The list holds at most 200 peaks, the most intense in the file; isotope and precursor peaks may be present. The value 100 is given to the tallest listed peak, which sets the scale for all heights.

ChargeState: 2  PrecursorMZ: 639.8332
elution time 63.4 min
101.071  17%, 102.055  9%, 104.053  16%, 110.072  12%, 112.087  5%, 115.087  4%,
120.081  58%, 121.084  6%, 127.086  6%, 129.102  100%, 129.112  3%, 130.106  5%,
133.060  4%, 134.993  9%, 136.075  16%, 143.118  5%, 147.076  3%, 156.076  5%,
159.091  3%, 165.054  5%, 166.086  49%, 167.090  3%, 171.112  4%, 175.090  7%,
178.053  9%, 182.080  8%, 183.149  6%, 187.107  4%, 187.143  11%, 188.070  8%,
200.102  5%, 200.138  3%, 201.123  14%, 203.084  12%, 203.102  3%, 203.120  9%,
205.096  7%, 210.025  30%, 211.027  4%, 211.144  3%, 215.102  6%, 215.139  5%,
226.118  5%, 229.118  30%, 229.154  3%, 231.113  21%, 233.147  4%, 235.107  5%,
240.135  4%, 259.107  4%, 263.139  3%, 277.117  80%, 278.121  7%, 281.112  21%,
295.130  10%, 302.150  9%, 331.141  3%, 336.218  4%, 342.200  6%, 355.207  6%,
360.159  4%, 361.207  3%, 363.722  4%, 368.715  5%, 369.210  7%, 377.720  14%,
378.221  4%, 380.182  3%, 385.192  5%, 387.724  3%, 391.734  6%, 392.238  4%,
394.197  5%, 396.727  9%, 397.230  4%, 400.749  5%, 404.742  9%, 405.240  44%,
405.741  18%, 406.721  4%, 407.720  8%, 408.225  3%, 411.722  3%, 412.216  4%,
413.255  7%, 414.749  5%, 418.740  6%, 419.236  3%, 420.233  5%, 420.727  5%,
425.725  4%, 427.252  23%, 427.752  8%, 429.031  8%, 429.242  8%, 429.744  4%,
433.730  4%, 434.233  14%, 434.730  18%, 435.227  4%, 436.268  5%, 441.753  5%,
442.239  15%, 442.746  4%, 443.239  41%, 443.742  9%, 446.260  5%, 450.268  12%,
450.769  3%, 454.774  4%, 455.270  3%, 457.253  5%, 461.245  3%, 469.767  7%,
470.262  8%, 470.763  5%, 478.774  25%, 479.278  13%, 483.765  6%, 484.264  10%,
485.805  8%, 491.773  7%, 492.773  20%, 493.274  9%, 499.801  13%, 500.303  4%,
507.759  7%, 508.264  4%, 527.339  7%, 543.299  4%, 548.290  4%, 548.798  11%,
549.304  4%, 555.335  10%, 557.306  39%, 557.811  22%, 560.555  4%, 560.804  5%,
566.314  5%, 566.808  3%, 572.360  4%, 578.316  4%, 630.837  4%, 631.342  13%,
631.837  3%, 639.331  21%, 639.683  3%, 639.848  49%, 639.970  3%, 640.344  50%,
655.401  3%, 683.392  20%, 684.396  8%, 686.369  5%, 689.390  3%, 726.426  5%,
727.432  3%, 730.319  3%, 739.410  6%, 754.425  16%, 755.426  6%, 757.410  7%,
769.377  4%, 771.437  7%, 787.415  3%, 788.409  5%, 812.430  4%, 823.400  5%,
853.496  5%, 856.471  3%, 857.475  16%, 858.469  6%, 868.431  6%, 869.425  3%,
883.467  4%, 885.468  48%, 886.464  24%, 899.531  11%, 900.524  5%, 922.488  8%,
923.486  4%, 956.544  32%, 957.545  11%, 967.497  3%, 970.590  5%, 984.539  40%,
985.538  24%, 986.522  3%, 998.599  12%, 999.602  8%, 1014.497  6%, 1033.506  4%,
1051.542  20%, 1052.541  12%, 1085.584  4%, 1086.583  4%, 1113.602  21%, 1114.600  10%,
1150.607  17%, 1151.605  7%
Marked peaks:
y1+ +F	166.09
y2+ +E	295.13
y3+ +V	394.20
y7+	823.40
b5+	555.34
b6+ +Q	683.39
b6++	342.20
b7+ +A	754.43
b7++	377.72
b8+ +M	885.47
b8++	443.24
b9+ +V	984.54
b9++	492.77
y2-H2O+	277.12
b7-H2O++	368.72
b7-NH3++	369.21
b8-H2O++	434.23
b8-NH3++	434.73
b9-H2O++	483.77
b9-NH3++	484.26
b10-H2O++	548.29
a1+	129.11
a5+	527.34
a6+	655.40
a8+	857.48
a9+	956.54
internal QAM	331.14
internal MVE	360.16
Q immonium	101.07
E immonium	102.06
M immonium	104.05
R-NH3 immonium	112.09
F immonium	120.08
F immonium isotope	121.08
y1+ isotope	167.09
y2-H2O+ isotope	278.12
b7++ isotope	378.22
b8++ isotope	443.74
b9++ isotope	493.27
b6+ isotope	684.40
b7+ isotope	755.43
b8+ isotope	886.46
a9+ isotope	957.55
b9+ isotope	985.54
Interpretation: RKNGVQAMVEF (0.99)
PTMs: none
Error: -2.5 ppm
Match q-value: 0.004
Residues whose order the peaks leave open: R1-G4

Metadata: The sample analysed here came from Homo sapiens. Sample conditions: material: prefrontal cortex, sarkosyl-insoluble filament extract; clinical group: FTLD-TDP type C; extract: sarkosyl-insoluble, chymotrypsin digest; fraction: 4. The digest was prepared with chymotrypsin. Acquired on Q Exactive Plus with HCD.